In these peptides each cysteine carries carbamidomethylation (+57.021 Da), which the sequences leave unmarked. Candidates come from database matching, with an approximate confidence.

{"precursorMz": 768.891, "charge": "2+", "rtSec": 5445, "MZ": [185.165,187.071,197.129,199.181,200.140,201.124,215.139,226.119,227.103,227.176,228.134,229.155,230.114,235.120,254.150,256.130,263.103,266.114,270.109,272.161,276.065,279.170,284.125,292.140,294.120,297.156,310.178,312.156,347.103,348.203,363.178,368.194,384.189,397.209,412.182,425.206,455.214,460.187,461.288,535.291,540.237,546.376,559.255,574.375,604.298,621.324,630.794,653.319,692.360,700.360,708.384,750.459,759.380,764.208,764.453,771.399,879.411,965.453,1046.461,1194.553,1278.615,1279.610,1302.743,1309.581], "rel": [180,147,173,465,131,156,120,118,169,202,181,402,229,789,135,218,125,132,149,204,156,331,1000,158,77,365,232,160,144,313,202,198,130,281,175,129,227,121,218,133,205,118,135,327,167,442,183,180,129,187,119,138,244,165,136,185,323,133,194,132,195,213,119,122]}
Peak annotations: y_2 = 279.170, b_3 = 272.161, b_7 = 700.360, b_8 = 771.399, b_10 = 1046.461, b_3-H2O = 254.150
Best match: AVTQTAQACDLVIF
Reliability: favoured
Measured neutral mass: 1535.767 Da

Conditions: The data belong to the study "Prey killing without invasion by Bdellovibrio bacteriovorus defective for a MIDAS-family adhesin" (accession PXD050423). Sample conditions: organism: Escherichia coli prey with Bdellovibrio bacteriovorus predator; strain: B. bacteriovorus HD100 Δbd0875 on E. coli S17-1; material: empty bdelloplasts enriched by Percoll gradient; genotype: predator deletion of bd0875 (MIDAS adhesin). Cleavage enzyme: trypsin. These are HCD spectra acquired on Q Exactive.